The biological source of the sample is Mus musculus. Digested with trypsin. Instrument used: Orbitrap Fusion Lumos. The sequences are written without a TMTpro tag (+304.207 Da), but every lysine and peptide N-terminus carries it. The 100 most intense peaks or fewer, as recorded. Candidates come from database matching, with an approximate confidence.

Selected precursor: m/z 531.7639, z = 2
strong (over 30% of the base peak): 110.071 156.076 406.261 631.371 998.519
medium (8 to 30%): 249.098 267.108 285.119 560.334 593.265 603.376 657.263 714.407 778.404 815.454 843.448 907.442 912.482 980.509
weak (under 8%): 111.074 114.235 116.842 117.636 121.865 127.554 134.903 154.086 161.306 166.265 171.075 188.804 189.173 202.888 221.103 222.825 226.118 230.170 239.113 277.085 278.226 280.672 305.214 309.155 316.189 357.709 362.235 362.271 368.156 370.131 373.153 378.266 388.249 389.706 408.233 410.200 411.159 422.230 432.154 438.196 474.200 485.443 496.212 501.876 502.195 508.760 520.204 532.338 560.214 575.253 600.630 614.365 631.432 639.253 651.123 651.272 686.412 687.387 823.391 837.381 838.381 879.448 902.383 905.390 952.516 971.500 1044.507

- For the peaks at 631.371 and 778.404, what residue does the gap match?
  The gap is 147.033, which matches methionine (M) with oxidation, residue mass 147.035.

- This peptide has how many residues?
  Residues: 7.

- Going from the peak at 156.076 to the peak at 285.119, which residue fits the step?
  The spacing of 129.043 matches glutamate (E), whose residue mass is 129.043.

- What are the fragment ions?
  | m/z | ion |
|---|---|
| 156.08 | y1 +H |
| 285.12 | y2 +E |
| 432.15 | y3 +M(+15.99) |
| 560.21 | y5 +GA |
| 657.26 | y6 +P |
| 406.26 | b1 +T |
| 560.33 | b3 +PG |
| 631.37 | b4 +A |
| 778.40 | b5 +M(+15.99) |
| 907.44 | b6 +E |
| 267.11 | y2-H2O |
| 368.16 | y3-CH4SO |
| 496.21 | y5-CH4SO |
| 593.27 | y6-CH4SO |
| 639.25 | y6-H2O |
| 714.41 | b5-CH4SO |
| 843.45 | b6-CH4SO |
| 378.27 | a1 |
| 603.38 | a4 |
| 879.45 | a6 |
| 226.12 | internal-PGA |
| 277.09 | internal-M(+15.99)E |
| 373.15 | internal-PGAM(+15.99) |
| 502.20 | internal-PGAM(+15.99)E |
| 110.07 | imm. H |
| 305.21 | intact tag |
| 111.07 | imm. H isotope |

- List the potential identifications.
  * TPGAM(+15.99)EH (99%)